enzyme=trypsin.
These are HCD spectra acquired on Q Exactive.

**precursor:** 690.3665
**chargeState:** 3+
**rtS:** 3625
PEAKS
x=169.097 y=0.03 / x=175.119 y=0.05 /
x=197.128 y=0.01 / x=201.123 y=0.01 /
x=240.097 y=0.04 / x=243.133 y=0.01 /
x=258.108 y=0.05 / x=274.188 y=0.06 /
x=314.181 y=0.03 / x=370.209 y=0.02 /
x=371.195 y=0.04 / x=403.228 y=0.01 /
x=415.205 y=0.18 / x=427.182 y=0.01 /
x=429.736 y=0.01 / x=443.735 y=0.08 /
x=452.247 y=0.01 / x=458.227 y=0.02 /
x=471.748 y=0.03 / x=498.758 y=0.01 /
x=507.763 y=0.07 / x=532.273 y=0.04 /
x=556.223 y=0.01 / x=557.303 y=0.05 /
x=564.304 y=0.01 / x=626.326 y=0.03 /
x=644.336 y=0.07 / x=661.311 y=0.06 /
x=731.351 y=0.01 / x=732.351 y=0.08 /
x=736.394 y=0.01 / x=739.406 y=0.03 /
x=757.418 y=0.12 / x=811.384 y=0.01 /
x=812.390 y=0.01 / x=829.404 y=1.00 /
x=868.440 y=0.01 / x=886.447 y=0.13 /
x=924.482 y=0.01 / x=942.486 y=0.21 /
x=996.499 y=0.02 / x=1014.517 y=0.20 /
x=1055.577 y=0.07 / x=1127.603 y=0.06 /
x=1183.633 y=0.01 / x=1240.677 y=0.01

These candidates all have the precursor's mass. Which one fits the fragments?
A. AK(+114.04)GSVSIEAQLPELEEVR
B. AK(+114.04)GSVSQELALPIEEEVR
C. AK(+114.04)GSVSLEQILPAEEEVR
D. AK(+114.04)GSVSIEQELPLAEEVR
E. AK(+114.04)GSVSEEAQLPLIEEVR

Choice C (AK(+114.04)GSVSLEQILPAEEEVR). Matched b and y ions by option: 12 for A, 12 for B, 24 for C, 15 for D and 8 for E.

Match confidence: 99%
Peak assignments: 169.10 int(PA); 175.12 y1; 201.12 int(SL); 240.10 int(EQ-H2O); 243.13 int(LE); 258.11 int(EQ); 274.19 y2; 314.18 b2; 370.21 b7-H2O++; 403.23 y3; 415.21 y7++; 427.18 int(PAEE); 443.74 b8++; 458.23 b4; 471.75 y8++; 498.76 b9-H2O++; 507.76 b9++; 532.27 y4; 556.22 int(PAEEE); 557.30 b5; 564.30 b10++; 626.33 b6-H2O; 644.34 b6; 661.31 y5; 732.35 y6; 739.41 b7-H2O; 757.42 b7; 811.38 y7-H2O; 812.39 y7-H2O isotope; 829.40 y7; 868.44 b8-H2O; 886.45 b8; 924.48 y8-H2O; 942.49 y8; 996.50 b9-H2O; 1014.52 b9; 1055.58 y9; 1127.60 b10; 1183.63 y10; 1240.68 b11